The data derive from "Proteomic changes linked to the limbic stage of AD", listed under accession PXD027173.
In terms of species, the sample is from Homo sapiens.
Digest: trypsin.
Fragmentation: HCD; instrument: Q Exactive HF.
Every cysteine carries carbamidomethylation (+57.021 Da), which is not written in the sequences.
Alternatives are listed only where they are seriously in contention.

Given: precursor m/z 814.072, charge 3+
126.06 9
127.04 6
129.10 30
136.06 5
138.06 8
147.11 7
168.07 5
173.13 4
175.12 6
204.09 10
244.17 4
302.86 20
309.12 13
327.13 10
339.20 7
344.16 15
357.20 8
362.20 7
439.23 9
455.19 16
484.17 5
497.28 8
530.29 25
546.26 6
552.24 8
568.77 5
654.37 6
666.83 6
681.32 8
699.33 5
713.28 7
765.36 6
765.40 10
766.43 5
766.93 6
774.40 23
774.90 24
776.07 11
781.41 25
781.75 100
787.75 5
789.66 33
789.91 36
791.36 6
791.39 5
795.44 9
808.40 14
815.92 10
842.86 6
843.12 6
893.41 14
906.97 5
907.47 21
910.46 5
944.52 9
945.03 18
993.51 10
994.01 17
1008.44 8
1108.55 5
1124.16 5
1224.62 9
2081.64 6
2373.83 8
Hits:
  (-17.03)-QSQQPMKPISPVKDPVS(+79.97)PASQK: 0.99
Modified residues: cyclisation to pyroglutamate on the N-terminus and phosphorylation on S17; Formula: C103H171N28O36PS; Calculated mass: 2439.1869 Da; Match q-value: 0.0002; Measured neutral mass: 2439.194 Da
Assigned peaks:
129.10	y1-H2O
147.11	y1
309.12	b3-H2O
327.13	b3
344.16	SQQ internal
357.20	PMK internal
362.20	y3
455.19	b4
530.29	y5
546.26	b10-NH3^2
552.24	b5
568.77	y10^2
654.37	PMKPIS internal
666.83	y12^2
766.43	y15-H3PO4^2
766.93	y15-H3PO4^2 iso1
774.40	b14^2
774.90	b14^2 iso1
781.41	p-H3PO4^3
795.44	y8-H3PO4
808.40	p-NH3^3
893.41	y8
906.97	b17-H3PO4^2
910.46	y9-H3PO4
944.52	y18-H3PO4^2
945.03	y18-H3PO4^2 iso1
993.51	y18^2
994.01	y18^2 iso1
1008.44	y9
1108.55	b10